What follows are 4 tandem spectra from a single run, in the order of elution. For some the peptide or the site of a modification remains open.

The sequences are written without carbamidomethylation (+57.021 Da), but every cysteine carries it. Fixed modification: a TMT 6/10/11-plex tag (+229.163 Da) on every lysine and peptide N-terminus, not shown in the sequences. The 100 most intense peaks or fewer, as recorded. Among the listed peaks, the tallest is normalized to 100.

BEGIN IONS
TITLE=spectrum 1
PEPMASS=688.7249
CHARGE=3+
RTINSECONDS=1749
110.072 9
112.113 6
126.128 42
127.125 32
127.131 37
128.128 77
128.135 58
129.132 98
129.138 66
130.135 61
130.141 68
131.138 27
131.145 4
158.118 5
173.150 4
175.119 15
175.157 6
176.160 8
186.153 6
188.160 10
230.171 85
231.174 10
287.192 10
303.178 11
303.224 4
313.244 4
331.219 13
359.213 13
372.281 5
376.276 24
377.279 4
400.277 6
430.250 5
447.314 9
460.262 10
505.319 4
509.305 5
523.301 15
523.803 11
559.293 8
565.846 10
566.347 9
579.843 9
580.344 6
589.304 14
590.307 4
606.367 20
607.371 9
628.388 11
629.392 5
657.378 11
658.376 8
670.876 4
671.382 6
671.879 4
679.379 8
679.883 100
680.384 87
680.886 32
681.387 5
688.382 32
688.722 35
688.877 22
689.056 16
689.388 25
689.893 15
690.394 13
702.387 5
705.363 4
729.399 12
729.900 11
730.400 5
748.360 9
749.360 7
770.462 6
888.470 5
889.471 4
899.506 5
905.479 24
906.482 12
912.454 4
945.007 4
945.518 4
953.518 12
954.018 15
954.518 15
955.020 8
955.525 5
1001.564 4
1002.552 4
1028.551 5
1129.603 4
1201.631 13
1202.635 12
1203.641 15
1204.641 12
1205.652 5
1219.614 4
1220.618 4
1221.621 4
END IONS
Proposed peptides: {"EAEEKLPSDTEK with an M+1 precursor": "high, 99%"}
Annotation: 376.28 is y1 +K; 505.32 is y2 +E; 606.37 is y3 +T; 905.48 is y6 +PSD; 359.21 is b1 +E; 430.25 is b2 +A; 559.29 is b3 +E; 523.30 is b5(2+) +EK; 579.84 is b6(2+) +L; 729.40 is b9(2+) +PSD; 331.22 is a1; 230.17 is intact tag; 126.13 is reporter ion; 127.13 is reporter ion; 127.13 is reporter ion; 128.13 is reporter ion; 128.14 is reporter ion; 129.13 is reporter ion; 129.14 is reporter ion; 130.14 is reporter ion; 130.14 is reporter ion; 131.14 is reporter ion; 131.15 is reporter ion; 231.17 is intact tag M+1; 377.28 is y1 M+1; 523.80 is b5(2+) M+1; 580.34 is b6(2+) M+1; 607.37 is y3 M+1; 729.90 is b9(2+) M+1; 730.40 is b9(2+) M+2; 906.48 is y6 M+1

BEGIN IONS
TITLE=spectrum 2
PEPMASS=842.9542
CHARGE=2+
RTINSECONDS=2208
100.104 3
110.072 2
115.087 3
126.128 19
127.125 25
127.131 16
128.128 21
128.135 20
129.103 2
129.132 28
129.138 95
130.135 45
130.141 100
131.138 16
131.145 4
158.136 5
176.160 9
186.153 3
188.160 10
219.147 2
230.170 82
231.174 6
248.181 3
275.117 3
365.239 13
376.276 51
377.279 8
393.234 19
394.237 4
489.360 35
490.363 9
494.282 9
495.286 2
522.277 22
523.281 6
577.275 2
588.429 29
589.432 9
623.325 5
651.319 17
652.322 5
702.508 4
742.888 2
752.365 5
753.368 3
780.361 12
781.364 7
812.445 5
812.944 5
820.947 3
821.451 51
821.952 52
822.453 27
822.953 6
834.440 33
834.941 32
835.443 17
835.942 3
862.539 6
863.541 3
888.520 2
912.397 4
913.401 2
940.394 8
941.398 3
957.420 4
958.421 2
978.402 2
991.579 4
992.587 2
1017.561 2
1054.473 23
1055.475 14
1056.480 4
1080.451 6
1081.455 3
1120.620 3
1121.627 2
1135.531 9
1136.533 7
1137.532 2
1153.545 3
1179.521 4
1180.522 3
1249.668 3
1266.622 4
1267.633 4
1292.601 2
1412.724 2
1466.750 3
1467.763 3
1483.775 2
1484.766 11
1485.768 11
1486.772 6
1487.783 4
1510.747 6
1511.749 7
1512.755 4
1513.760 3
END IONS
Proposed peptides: {"YEEECRVLK with an M+1 precursor": "fairly high, 90%"}
Annotation: 376.28 is y1 +K; 489.36 is y2 +L; 588.43 is y3 +V; 393.23 is b1 +Y; 522.28 is b2 +E; 651.32 is b3 +E; 780.36 is b4 +E; 940.39 is b5 +C; 365.24 is a1; 494.28 is a2; 623.33 is a3; 752.37 is a4; 912.40 is a5; 230.17 is intact tag; 126.13 is reporter ion; 127.13 is reporter ion; 127.13 is reporter ion; 128.13 is reporter ion; 128.14 is reporter ion; 129.13 is reporter ion; 129.14 is reporter ion; 130.14 is reporter ion; 130.14 is reporter ion; 131.14 is reporter ion; 131.15 is reporter ion; 231.17 is intact tag M+1; 377.28 is y1 M+1; 394.24 is b1 M+1; 490.36 is y2 M+1; 495.29 is a2 M+1; 523.28 is b2 M+1; 589.43 is y3 M+1; 652.32 is b3 M+1; 753.37 is a4 M+1; 781.36 is b4 M+1; 913.40 is a5 M+1; 941.40 is b5 M+1

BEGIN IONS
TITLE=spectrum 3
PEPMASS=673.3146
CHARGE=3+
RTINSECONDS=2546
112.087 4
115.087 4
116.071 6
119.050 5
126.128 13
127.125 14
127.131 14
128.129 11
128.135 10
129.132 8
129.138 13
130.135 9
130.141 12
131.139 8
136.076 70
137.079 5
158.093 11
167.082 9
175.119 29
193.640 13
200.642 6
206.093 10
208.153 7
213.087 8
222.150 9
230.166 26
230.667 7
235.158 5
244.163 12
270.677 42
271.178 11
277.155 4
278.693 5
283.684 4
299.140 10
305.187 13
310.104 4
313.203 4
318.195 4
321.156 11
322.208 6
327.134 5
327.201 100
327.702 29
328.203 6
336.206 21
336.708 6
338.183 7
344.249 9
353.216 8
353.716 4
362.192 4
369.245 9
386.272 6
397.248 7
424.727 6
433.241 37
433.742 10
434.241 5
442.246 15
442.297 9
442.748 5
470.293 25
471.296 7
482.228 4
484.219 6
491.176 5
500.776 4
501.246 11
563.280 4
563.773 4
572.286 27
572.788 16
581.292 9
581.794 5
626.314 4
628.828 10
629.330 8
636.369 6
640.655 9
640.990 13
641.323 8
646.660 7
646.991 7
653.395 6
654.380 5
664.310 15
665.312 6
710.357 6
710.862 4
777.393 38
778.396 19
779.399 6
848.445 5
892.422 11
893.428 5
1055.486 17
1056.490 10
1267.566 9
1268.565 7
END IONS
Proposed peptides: {"RTPS[Phospho]PDYDLYYYR": "medium, 70%", "RT[Phospho]PSPDYDLYYYR": "very low, 25%"}
Annotation (best match): 175.12 is y1 +R; 338.18 is y2 +Y; 501.25 is y3 +Y; 664.31 is y4 +Y; 777.39 is y5 +L; 892.42 is y6 +D; 1055.49 is y7 +Y; 1267.57 is y9 +PD; 386.27 is b1 +R; 193.64 is b1(2+); 244.16 is b2(2+) +T; 482.23 is b6(2+); 158.09 is y1-NH3; 321.16 is y2-NH3; 484.22 is y3-NH3; 470.29 is b2-NH3; 235.16 is b2-H2O(2+); 283.68 is b3-H2O(2+); 653.40 is b4-H3PO4; 327.20 is b4-H3PO4(2+); 433.24 is b6-H3PO4(2+); 572.29 is b8-H3PO4(2+); 628.83 is b9-H3PO4(2+); 710.36 is b10-H3PO4(2+); 640.66 is p-H3PO4(3+); 213.09 is PD internal; 277.16 is LY internal; 299.14 is YY-CO internal; 327.13 is YY internal; 491.18 is PDYD internal; 112.09 is imm. R-NH3; 136.08 is imm. Y; 126.13 is reporter ion; 127.13 is reporter ion; 127.13 is reporter ion; 128.13 is reporter ion; 128.14 is reporter ion; 129.13 is reporter ion; 129.14 is reporter ion; 130.14 is reporter ion; 130.14 is reporter ion; 131.14 is reporter ion; 137.08 is imm. Y M+1; 327.70 is b4-H3PO4(2+) M+1; 328.20 is b4-H3PO4(2+) M+2; 433.74 is b6-H3PO4(2+) M+1; 434.24 is b6-H3PO4(2+) M+2; 471.30 is b2-NH3 M+1; 572.79 is b8-H3PO4(2+) M+1; 629.33 is b9-H3PO4(2+) M+1; 640.99 is p-H3PO4(3+) M+1; 641.32 is p-H3PO4(3+) M+2; 665.31 is y4 M+1; 710.86 is b10-H3PO4(2+) M+1; 778.40 is y5 M+1; 779.40 is y5 M+2; 893.43 is y6 M+1; 1056.49 is y7 M+1; 1268.57 is y9 M+1

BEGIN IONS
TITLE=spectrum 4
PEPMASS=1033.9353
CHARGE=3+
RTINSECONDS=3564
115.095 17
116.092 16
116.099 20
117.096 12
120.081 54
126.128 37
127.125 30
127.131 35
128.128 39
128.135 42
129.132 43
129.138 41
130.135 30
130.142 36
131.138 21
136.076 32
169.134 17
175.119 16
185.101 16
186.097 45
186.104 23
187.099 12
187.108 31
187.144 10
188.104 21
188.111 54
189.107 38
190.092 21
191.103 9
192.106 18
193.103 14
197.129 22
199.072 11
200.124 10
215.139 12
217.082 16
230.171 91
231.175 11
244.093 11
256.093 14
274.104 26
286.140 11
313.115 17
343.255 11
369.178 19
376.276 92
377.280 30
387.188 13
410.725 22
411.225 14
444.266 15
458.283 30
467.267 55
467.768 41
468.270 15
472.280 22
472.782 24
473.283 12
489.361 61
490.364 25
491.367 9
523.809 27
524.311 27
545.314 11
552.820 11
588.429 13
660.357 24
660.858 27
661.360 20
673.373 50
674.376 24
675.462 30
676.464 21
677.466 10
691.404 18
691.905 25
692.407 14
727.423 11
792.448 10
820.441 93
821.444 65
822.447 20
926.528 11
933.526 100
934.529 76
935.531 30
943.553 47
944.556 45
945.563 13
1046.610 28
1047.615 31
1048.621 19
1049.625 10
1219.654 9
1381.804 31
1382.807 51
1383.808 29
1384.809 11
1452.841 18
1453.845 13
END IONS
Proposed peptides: {"IDSQFLIGDTLLVAPVLEPGKQER with an M+3 precursor": "high, 99%"}
Annotation: 175.12 is y1 +R; 943.55 is y6; 472.28 is y6(2+); 1381.80 is y10; 691.40 is y10(2+); 1452.84 is y11 +A; 343.26 is b1 +I; 458.28 is b2 +D; 545.31 is b3 +S; 673.37 is b4 +Q; 820.44 is b5 +F; 933.53 is b6 +L; 1046.61 is b7 +I; 926.53 is y6-NH3; 792.45 is a5; 256.09 is GDT-H2O internal; 274.10 is GDT internal; 286.14 is IGD internal; 387.19 is IGDT internal; 120.08 is imm. F; 230.17 is intact tag; 126.13 is reporter ion; 127.13 is reporter ion; 127.13 is reporter ion; 128.13 is reporter ion; 128.14 is reporter ion; 129.13 is reporter ion; 129.14 is reporter ion; 130.14 is reporter ion; 130.14 is reporter ion; 131.14 is reporter ion; 231.18 is intact tag M+1; 472.78 is y6(2+) M+1; 473.28 is y6(2+) M+2; 674.38 is b4 M+1; 691.91 is y10(2+) M+1; 692.41 is y10(2+) M+2; 821.44 is b5 M+1; 822.45 is b5 M+2; 934.53 is b6 M+1; 935.53 is b6 M+2; 944.56 is y6 M+1; 945.56 is y6 M+2; 1047.62 is b7 M+1; 1048.62 is b7 M+2; 1049.63 is b7 M+3; 1382.81 is y10 M+1; 1383.81 is y10 M+2; 1384.81 is y10 M+3; 1453.85 is y11 M+1

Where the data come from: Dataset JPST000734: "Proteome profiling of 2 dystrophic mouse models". Organism(s): Mus musculus. Conditions of this sample: strain: C57BL/6 background; material: tibialis anterior muscle; health: mixed: healthy and Duchenne muscular dystrophy models; multiplexed genotypes: wild type, mdx, mdx52 (3 mice each); fraction: IEF fraction 33. Peptides were produced with trypsin as the protease. Precursors were fragmented using HCD; instrument: Q Exactive.